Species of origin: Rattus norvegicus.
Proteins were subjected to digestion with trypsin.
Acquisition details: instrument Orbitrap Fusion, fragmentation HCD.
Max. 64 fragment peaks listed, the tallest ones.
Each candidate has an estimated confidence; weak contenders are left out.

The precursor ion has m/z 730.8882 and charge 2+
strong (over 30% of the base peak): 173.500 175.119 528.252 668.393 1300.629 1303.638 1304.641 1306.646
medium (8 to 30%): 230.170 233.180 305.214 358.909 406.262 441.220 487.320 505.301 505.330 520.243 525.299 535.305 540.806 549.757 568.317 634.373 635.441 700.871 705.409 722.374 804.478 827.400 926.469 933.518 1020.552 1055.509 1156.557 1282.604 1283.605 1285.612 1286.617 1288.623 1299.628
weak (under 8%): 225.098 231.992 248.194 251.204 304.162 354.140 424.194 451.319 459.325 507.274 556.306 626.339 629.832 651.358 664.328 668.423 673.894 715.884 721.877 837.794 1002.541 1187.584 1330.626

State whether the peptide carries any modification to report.
Yes, report a TMTpro tag on the N-terminus.

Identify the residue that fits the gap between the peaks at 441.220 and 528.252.
Peak-to-peak difference 87.032; matches serine (S), residue mass 87.032.

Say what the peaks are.
y(1) = 175.119, y(2) = 304.162, cleaved tag = 305.214, int. ESH = 354.140, b(1) = 406.262, y(3)-NH3 = 424.194, y(3) = 441.220, y(4) = 528.252, b(2) = 535.305, b(3) = 634.373, b(4) = 705.409, prec-H2O++ = 721.877, prec-NH3++ = 722.374, b(5) = 804.478, y(7) = 827.400, y(8) = 926.469, b(6) = 933.518, b(7)-H2O = 1002.541, b(7) = 1020.552, y(9) = 1055.509

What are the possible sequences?
[+304.2071]-TEVAVESHER [confident, 99%]

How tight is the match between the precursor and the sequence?
Compared with the calculated m/z (730.8869), the error amounts to +1.8 ppm.

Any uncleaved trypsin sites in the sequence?
Count: 0.